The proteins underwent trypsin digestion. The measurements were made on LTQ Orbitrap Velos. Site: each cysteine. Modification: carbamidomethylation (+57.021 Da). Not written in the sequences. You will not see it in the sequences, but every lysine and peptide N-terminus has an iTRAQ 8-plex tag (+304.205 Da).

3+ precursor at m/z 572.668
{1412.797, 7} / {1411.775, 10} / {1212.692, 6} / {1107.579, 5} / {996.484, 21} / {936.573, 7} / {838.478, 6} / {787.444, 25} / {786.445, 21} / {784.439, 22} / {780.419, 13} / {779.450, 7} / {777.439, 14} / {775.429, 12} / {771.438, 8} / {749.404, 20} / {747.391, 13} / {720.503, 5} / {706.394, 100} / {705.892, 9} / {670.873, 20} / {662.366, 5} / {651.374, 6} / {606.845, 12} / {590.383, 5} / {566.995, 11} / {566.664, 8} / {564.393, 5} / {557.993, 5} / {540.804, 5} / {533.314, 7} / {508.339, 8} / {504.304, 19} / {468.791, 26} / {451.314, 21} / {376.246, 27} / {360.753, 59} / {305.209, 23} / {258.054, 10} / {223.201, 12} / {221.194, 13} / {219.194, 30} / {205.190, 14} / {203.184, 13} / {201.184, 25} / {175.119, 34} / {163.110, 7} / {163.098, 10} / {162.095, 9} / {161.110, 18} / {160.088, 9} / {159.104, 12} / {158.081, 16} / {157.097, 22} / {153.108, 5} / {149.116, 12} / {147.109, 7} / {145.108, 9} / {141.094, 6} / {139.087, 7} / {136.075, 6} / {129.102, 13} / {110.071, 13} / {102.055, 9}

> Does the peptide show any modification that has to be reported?
Modifications to report: none.

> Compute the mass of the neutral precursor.
(m/z − 1.00728) × 3 = 1714.982 Da.

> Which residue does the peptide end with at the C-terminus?
The residue is arginine (R).

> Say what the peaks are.
| m/z | ion |
|---|---|
| 175.119 | y1 +R |
| 720.503 | y3 +LK |
| 360.753 | y3++ |
| 936.573 | y5 +TD |
| 468.791 | y5++ |
| 533.314 | y6++ +E |
| 1212.692 | y7 +F |
| 606.845 | y7++ |
| 670.873 | y8++ +Q |
| 376.246 | b1 +A |
| 504.304 | b2 +Q |
| 651.374 | b3 +F |
| 780.419 | b4 +E |
| 996.484 | b6 +TD |
| 771.438 | b8++ +LK |
| 590.383 | y2-NH3 |
| 662.366 | y8-NH3++ |
| 566.664 | parent-H2O+++ |
| 566.995 | parent-NH3+++ |
| 102.055 | immonium E |
| 305.209 | cleaved tag |

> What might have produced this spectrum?
AQFETDLKR
Confidence: confident, 99%

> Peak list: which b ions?
b1, b2, b3, b4, b6 and b8.

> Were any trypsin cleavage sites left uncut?
Uncut after K8; total 1.

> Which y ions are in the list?
y1, y3, y5, y6, y7 and y8.